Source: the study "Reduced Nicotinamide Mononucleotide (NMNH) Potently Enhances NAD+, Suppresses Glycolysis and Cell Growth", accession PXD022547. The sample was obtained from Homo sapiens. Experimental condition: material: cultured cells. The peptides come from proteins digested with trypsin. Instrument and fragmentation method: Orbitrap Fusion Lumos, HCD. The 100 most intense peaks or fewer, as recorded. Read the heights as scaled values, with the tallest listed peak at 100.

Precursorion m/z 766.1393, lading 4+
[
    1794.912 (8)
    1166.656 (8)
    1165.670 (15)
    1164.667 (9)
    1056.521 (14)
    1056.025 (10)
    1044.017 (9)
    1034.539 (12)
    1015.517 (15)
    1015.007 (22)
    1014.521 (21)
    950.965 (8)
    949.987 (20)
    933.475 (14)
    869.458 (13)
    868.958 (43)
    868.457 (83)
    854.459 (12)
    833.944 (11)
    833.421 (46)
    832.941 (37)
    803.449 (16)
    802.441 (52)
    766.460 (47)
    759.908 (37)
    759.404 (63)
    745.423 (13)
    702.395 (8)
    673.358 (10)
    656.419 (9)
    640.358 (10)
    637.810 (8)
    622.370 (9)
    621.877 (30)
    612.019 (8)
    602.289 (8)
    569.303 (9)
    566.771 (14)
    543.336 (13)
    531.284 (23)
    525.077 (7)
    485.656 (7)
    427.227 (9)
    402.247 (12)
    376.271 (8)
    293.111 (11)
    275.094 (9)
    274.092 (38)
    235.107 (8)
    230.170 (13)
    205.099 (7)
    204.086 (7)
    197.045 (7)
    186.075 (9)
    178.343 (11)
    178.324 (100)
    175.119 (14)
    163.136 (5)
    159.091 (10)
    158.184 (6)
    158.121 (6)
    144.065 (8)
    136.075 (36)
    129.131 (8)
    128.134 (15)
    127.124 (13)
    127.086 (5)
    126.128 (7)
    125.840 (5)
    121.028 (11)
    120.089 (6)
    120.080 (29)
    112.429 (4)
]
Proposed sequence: (+229.16)-AIEIDNK(+229.16)C(+57.02)DFAYETMGTIEVQR (prob. 0.99)
Error: -0.7 ppm; Share of listed intensity explained: 54%; Cleavages seen: 14 of 21; Source protein: Mitochondrial import receptor subunit TOM70 (TOMM70, O94826); Protein positions: 537-558; Neutral mass: 3060.528 Da; Residues whose order the peaks leave open: A1-E3, D5-K7, C8-D9, T17-I18, V20-Q21
Fragment matches: 175.119: y1 +R, 402.247: y3 +VQ, 531.284: y4 +E, 745.423: y6 +TI, 802.441: y7 +G, 933.475: y8 +M, 1034.539: y9 +T, 543.336: b3 +(+229.16)-AIE, 656.419: b4 +I, 621.877: b7^2 +DNK(+229.16), 759.404: b9^2 +C(+57.02)D, 832.941: b10^2 +F, 868.457: b11^2 +A, 949.987: b12^2 +Y, 1014.521: b13^2 +E, 1056.025: b14-H2O^2, 235.107: internal-AY, 293.111: internal-YE, 120.080: imm. F, 136.075: imm. Y, 230.170: cleaved tag, 126.128: tag reporter, 127.124: tag reporter, 128.134: tag reporter, 129.131: tag reporter, 759.908: b9^2+i, 803.449: y7+i, 868.958: b11^2+i, 869.458: b11^2+2i, 1056.521: b14-H2O^2+i